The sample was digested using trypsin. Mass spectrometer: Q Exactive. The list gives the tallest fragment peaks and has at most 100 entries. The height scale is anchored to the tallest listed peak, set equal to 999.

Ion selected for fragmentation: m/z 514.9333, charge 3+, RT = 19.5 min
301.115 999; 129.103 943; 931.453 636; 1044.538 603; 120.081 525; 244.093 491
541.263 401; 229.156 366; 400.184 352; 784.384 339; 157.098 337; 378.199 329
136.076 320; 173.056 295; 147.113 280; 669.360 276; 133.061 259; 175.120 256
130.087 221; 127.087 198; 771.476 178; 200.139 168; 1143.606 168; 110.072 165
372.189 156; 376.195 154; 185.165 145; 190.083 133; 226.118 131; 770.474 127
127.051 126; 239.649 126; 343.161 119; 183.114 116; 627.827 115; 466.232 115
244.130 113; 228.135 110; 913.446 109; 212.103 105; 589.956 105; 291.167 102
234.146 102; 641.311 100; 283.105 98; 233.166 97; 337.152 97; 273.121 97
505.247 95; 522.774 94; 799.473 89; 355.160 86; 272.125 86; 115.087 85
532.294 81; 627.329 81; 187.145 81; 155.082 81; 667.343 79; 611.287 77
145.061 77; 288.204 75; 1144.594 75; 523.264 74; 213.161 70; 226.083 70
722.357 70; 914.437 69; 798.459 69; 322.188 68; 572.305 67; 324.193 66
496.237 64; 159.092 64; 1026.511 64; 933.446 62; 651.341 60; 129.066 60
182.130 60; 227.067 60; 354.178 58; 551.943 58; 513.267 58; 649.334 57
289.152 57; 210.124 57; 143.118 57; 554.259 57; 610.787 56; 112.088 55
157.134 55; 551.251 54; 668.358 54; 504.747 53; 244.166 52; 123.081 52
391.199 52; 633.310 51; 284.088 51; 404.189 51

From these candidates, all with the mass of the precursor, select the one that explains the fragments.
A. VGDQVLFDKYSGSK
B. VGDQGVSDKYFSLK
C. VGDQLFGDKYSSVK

Answer: A, VGDQVLFDKYSGSK.

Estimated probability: 99%
Fragment ions:
* 301.115 = internal-GDQ
* 129.103 = a2
* 931.453 = y8
* 1044.538 = y9
* 120.081 = immonium F
* 244.093 = internal-DQ
* 541.263 = y5
* 400.184 = b4
* 784.384 = y7
* 157.098 = b2
* 378.199 = y4
* 136.076 = immonium Y
* 173.056 = internal-GD
* 147.113 = y1
* 669.360 = y6
* 130.087 = y1-NH3
* 200.139 = internal-QV-CO
* 1143.606 = y10
* 372.189 = a4
* 185.165 = internal-VL-CO
* 127.051 = internal-SG-H2O
* 343.161 = internal-DQV
* 627.827 = y11-NH3²⁺
* 466.232 = y8²⁺
* 244.130 = a3
* 228.135 = internal-QV
* 913.446 = y8-H2O
* 291.167 = y3
* 234.146 = y2
* 522.774 = y9²⁺
* 272.125 = b3
* 627.329 = y11-H2O²⁺
* 145.061 = internal-SG
* 213.161 = internal-VL
* 722.357 = y13²⁺
* 914.437 = y8-NH3
* 572.305 = y10²⁺
* 554.259 = internal-FDKY
* 391.199 = internal-FDK